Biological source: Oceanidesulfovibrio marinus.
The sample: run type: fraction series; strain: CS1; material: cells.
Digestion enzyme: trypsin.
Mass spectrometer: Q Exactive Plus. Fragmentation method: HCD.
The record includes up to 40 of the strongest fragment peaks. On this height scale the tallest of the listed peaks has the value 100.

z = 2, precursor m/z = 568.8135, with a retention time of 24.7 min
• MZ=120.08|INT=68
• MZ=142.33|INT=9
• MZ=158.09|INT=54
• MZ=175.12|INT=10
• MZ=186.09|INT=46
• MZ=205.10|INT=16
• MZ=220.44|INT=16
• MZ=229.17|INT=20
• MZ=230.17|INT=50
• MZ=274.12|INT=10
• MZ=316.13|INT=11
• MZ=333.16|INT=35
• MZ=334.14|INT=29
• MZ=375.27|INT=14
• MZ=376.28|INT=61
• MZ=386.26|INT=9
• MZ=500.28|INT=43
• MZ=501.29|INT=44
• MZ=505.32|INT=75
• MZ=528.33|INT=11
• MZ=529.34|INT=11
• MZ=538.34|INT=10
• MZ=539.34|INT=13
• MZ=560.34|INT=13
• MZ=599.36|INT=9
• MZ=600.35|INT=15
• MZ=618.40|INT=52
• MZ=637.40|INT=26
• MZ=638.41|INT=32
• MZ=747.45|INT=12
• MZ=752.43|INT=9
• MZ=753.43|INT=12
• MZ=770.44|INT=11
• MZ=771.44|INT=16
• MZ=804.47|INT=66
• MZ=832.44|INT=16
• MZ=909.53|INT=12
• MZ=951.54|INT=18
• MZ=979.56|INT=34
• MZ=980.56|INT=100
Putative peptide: NAFGEIEK[+229.1629], probability 99%
Calculated monoisotopic mass: 1135.6076 Da | Intensity explained: 53% | Backbone bonds with an ion: 6 of 7 | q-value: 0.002 | Protein match: Ribosome-recycling factor (frr, A0A6P1ZM55) | Protein positions: 72-79 | Neutral mass: 1135.612 Da | Order not shown by the fragments: N1-A2
Peak annotations: 120.08 -> F immonium | 158.09 -> a2 | 186.09 -> b2 | 205.10 -> internal FG | 230.17 -> cleaved tag | 316.13 -> b3-NH3 | 333.16 -> b3 | 334.14 -> internal FGE | 376.28 -> y1 | 505.32 -> y2 | 618.40 -> y3 | 747.45 -> y4 | 804.47 -> y5 | 951.54 -> y6